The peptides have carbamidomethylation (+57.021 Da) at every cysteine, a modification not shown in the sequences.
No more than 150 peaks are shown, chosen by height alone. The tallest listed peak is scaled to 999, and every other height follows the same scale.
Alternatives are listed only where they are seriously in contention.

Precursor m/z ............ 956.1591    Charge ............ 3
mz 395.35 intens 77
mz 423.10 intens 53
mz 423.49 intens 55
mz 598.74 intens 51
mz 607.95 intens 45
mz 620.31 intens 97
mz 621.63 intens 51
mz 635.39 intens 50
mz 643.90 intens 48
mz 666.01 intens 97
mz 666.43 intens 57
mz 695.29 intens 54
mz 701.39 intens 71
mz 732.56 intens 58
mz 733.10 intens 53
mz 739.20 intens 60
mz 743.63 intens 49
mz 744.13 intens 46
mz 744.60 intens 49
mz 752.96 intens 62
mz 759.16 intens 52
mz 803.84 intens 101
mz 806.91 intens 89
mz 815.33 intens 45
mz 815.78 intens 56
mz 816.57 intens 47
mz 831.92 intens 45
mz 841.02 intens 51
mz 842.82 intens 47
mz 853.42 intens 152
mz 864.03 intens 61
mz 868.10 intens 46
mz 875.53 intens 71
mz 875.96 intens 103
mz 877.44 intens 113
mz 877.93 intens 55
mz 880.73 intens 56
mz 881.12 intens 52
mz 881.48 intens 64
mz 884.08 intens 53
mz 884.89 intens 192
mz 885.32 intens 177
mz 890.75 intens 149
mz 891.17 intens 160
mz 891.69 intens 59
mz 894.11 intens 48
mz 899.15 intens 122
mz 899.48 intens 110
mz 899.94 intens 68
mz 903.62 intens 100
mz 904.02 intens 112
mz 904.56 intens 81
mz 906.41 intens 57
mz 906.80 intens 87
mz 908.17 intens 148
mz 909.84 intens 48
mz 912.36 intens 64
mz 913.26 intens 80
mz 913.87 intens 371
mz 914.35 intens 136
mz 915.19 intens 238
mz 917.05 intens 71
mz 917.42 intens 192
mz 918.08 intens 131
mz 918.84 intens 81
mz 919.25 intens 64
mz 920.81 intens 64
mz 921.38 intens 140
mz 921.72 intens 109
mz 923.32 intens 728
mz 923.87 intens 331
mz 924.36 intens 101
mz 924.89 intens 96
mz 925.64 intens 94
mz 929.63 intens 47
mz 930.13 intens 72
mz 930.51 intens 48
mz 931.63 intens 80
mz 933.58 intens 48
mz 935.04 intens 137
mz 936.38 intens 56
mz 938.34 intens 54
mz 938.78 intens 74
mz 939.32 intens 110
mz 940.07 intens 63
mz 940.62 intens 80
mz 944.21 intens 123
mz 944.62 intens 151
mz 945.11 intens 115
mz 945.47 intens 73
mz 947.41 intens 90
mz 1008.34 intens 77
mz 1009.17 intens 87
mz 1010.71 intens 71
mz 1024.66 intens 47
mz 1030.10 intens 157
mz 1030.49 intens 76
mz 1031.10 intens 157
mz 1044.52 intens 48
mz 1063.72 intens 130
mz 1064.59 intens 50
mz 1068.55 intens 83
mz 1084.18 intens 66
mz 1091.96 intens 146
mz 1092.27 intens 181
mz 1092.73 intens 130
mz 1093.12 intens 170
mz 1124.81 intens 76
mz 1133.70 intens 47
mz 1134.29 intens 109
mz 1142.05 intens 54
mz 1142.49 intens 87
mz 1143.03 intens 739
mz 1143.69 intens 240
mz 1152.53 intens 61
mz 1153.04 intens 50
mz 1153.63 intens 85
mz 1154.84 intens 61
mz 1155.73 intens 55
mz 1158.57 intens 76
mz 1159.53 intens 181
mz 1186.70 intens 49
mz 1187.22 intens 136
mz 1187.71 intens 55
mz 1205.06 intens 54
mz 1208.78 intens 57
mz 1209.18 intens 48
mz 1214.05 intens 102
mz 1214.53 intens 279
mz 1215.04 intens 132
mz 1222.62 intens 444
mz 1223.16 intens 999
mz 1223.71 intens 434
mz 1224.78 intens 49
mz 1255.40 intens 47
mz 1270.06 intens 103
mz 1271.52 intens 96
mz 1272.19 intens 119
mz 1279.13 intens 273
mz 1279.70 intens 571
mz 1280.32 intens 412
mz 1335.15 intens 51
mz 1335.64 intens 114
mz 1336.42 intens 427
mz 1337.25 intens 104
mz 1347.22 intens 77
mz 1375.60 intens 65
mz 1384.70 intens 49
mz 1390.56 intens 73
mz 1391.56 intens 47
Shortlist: {"VPIICTGNDFSTLYAPLIRDGRMEK": "strong, 90%"}
Modifications: only the fixed ones
Chemical formula: C126H204N34O38S2
Calculated monoisotopic mass: 2865.4517 Da
Precursor mass error: +1.3 ppm
Observed mass: 2865.455 Da
What each peak is:
- y5, 620.31
- y24+++ or b17-H2O++, 923.32
- y18++, 1063.72
- y19++, 1092.27
- y20++, 1143.03
- b21-H2O++, 1143.69
- y10, 1214.53
- y21++, 1222.62
- y22++, 1279.13
- y23++, 1335.64

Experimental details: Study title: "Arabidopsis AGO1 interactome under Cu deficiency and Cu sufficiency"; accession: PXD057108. Sample organism: Arabidopsis thaliana. Peptides were generated by digestion with trypsin. The fragmentation method was CID, and the measurements were made on Orbitrap Fusion. Fragments were measured at unit resolution, so match them within 0.5 m/z.